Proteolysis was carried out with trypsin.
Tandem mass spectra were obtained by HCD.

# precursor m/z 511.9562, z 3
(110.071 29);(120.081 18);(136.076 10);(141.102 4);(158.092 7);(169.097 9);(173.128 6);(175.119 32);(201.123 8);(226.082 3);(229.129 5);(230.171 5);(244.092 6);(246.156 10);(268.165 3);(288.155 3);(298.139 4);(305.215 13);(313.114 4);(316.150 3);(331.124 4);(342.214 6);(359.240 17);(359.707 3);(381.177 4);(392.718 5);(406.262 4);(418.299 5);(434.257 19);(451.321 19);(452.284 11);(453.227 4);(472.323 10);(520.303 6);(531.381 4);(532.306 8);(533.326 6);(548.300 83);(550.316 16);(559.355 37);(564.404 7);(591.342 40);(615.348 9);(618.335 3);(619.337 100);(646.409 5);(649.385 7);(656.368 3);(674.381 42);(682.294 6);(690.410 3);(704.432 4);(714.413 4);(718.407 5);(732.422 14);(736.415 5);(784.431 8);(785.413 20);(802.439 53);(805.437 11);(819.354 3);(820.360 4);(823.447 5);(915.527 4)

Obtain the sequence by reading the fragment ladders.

Neutral precursor mass: 1532.847 Da, from m/z 511.9562 at charge 3+.

In the y series, reading runs from the C-terminus and begins at water plus a proton (19.018):
y1 175.119: +156.101 = R
y2 246.156: +71.037 = A
y3 359.240: +113.084 = L/I
y4 472.323: +113.083 = L/I
y5 559.355: +87.032 = S
y6 674.381: +115.026 = D
y7 802.439: +128.058 = Q
y8 915.527: +113.088 = L/I
From the last y ion up to MH+: 618.33 = maybe Q + W, after taking off the terminal +304.21; order not shown

The b-ion series, read from the N-terminus, with a start of 1.007 (one proton):
b1 434.257: +433.250 = E with the terminal +304.21
b2 548.300: +114.043 = N
b3 619.337: +71.037 = A
b4 732.422: +113.085 = L/I

With a calculated mass of 1532.848 Da, [TMTpro]-ENALQDSILAR is the matched peptide. Note that the steps do not separate L from I.

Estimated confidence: 99%
Annotated peaks: 619.337 [b3]; 548.300 [b2]; 802.439 [y7]; 674.381 [y6]; 591.342 [a3]; 559.355 [y5]; 175.119 [y1]; 785.413 [y7-NH3]; 434.257 [b1]; 359.240 [y3]; 732.422 [b4]; 305.215 [cleaved tag]; 472.323 [y4]; 246.156 [y2]; 784.431 [y7-H2O]; 201.123 [internal SI]; 158.092 [y1-NH3]; 244.092 [internal QD]; 173.128 [internal SI-CO]; 520.303 [a2]; 342.214 [y3-NH3]; 229.129 [y2-NH3]; 392.718 [y7-H2O++]; 406.262 [a1]; 313.114 [internal QDS-H2O]; 298.139 [internal DSI-H2O]; 714.413 [b4-H2O]; 915.527 [y8]; 331.124 [internal QDS]; 316.150 [internal DSI]; 656.368 [y6-H2O]